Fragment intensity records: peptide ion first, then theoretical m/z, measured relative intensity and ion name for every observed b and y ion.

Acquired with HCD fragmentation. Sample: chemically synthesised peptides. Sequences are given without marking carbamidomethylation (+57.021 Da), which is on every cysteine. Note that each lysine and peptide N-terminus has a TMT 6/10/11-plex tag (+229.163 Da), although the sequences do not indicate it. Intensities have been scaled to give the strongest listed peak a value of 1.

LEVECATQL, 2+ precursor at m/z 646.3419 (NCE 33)
132.10; 0.051 <y1>
260.16; 0.121 <y2>
343.25; 1.000 <b1>
361.21; 0.061 <y3>
472.30; 0.192 <b2>
571.37; 0.303 <b3>
700.41; 0.667 <b4>
860.44; 0.354 <b5>
931.48; 0.364 <b6>
1032.52; 0.151 <b7>

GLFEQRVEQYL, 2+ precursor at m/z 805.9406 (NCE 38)
132.10; 0.140 <y1>
287.19; 0.610 <b1>
295.17; 0.350 <y2>
400.28; 0.730 <b2>
423.22; 0.040 <y3>
468.25; 0.020 <y7^2>
480.78; 0.600 <b6^2>
530.31; 0.100 <b7^2>
547.34; 0.790 <b3>
594.83; 0.870 <b8^2>
658.86; 0.680 <b9^2>
676.39; 1.000 <b4>
740.39; 0.290 <b10^2>
804.45; 0.350 <b5>
807.44; 0.100 <y6>
935.49; 0.620 <y7>
960.55; 0.040 <b6>
1064.54; 0.140 <y8>
1188.66; 0.090 <b8>
1211.61; 0.240 <y9>
1316.72; 0.030 <b9>
1324.69; 0.140 <y10>

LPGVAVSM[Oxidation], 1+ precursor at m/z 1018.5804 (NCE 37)
166.05; 0.030 <y1>
253.09; 0.110 <y2>
343.25; 1.000 <b1>
352.15; 0.020 <y3>
423.19; 0.010 <y4>
440.31; 0.040 <b2>
497.33; 0.200 <b3>
596.40; 0.240 <b4>
667.43; 0.240 <b5>
676.33; 0.030 <y7>
766.50; 0.070 <b6>
853.53; 0.020 <b7>

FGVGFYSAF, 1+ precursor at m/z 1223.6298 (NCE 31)
377.24; 0.360 <b1>
434.26; 0.540 <b2>
533.33; 0.720 <b3>
590.35; 0.820 <b4>
737.42; 1.000 <b5>
900.48; 0.830 <b6>
987.51; 0.830 <b7>
1058.55; 0.460 <b8>

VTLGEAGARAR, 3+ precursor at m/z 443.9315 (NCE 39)
175.12; 0.270 <y1>
237.15; 0.020 <y4^2>
246.16; 0.100 <y2>
265.66; 0.060 <y5^2>
301.18; 1.000 <y6^2>
329.24; 0.250 <b1>
365.70; 0.030 <y7^2>
394.21; 0.080 <y8^2>
430.29; 0.490 <b2>
450.75; 0.110 <y9^2>
473.29; 0.010 <y4>
501.28; 0.340 <y10^2>
530.32; 0.070 <y5>
542.82; 0.080 <b9^2>
543.37; 0.150 <b3>
578.34; 0.050 <b10^2>
600.39; 0.390 <b4>
729.43; 0.240 <b5>
787.42; 0.080 <y8>
800.47; 0.010 <b6>
900.50; 0.030 <y9>
1001.55; 0.030 <y10>

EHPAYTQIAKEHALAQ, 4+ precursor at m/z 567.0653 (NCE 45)
147.08; 0.270 <y1>
218.11; 0.130 <y2>
248.64; 0.160 <b2^2>
297.17; 0.180 <b3^2>
332.68; 0.500 <b4^2>
359.21; 0.680 <b1>
414.22; 0.160 <b5^2>
464.74; 0.070 <b6^2>
496.27; 1.000 <b2>
528.77; 0.090 <b7^2>
533.31; 0.010 <b10^3>
585.31; 0.010 <b8^2>
593.32; 0.020 <b3>
664.36; 0.070 <b4>
827.42; 0.030 <b5>
863.98; 0.010 <b11^2>
928.47; 0.010 <b6>